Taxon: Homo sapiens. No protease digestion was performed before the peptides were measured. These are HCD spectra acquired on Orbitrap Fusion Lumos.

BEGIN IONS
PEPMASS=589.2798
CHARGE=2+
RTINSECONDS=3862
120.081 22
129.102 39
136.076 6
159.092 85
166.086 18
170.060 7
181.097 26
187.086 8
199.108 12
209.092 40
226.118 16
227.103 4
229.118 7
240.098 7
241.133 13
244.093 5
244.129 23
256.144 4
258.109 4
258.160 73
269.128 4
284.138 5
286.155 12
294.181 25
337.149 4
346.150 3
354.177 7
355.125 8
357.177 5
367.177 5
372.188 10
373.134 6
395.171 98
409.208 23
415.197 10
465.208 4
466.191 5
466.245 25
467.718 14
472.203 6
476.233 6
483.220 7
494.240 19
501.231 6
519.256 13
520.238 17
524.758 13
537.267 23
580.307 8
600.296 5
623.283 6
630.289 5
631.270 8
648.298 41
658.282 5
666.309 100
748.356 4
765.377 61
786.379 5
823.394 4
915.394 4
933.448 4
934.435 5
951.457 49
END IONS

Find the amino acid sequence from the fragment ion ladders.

The uncharged mass of the precursor at m/z 589.2798 (2+) is 1176.545 Da.

Here is the y series, read from the C-terminus and starting from water plus a proton (19.018):
y1 166.086: +147.068 = F
y2 294.181: +128.095 = K
y3 409.208: +115.027 = D
y4 537.267: +128.059 = Q
y5 666.309: +129.042 = E
y6 765.377: +99.068 = V
y7 951.457: +186.080 = W
Remainder from the last y ion to MH+: 226.10 = a gap that could be E + P

These steps get as far as [226.10 Da]WVEQDKF, leaving the gaps open.

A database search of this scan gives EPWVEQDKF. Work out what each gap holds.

The gap of 226.10 is EP, calculated 226.095.
Whole peptide: calculated 1176.545 Da, measured 1176.545.

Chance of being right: 99%
Peak annotations:
mz,ion
120.081,imm. F
159.092,imm. W
166.086,y1
199.108,a2
209.092,b2-18
227.103,b2
229.118,internal-VE
240.098,internal-EQ-18
244.093,internal-QD
244.129,internal-DK
256.144,internal-PW-28
258.109,internal-EQ
258.160,internal-WV-28
284.138,internal-PW
286.155,internal-WV
294.181,y2
355.125,internal-EQD-18
357.177,internal-VEQ
372.188,internal-QDK
373.134,internal-EQD
395.171,b3-18
409.208,y3
415.197,internal-WVE
467.718,y7-17^2+
472.203,internal-VEQD
476.233,y7^2+
494.240,b4-18
501.231,internal-EQDK
519.256,y4-18
520.238,y4-17
524.758,y8^2+
537.267,y4
623.283,b5-18
648.298,y5-18
666.309,y5
748.356,y6-17
765.377,y6
933.448,y7-18
934.435,y7-17
951.457,y7